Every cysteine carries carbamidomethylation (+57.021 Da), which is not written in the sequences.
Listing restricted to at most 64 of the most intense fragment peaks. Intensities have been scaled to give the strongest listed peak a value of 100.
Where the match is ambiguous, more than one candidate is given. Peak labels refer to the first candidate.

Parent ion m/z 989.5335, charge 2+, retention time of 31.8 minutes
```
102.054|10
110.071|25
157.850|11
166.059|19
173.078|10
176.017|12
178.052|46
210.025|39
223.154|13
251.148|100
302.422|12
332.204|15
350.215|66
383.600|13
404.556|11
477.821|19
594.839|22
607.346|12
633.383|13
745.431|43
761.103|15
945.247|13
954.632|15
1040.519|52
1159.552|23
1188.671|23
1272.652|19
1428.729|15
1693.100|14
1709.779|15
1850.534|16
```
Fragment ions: 102.054 [immonium E]; 110.071 [immonium H]; 223.154 [a2]; 251.148 [b2]; 332.204 [b3-H2O]; 350.215 [b3]; 607.346 [b6]; 1159.552 [y11]; 1272.652 [y12]; 1428.729 [y14]
Interpretation: IHVVTGVIEGENPSTKAAR 0.90
Modifications: none
Elemental formula: C85H144N26O28
Calculated monoisotopic mass: 1977.0643 Da
Precursor error: -6.0 ppm
Share of listed intensity explained: 41%
Observed mass: 1977.052 Da

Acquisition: Sample origin: Streptomyces coelicolor A3(2). Digestion of the proteins employed trypsin. Acquired on Q Exactive with HCD.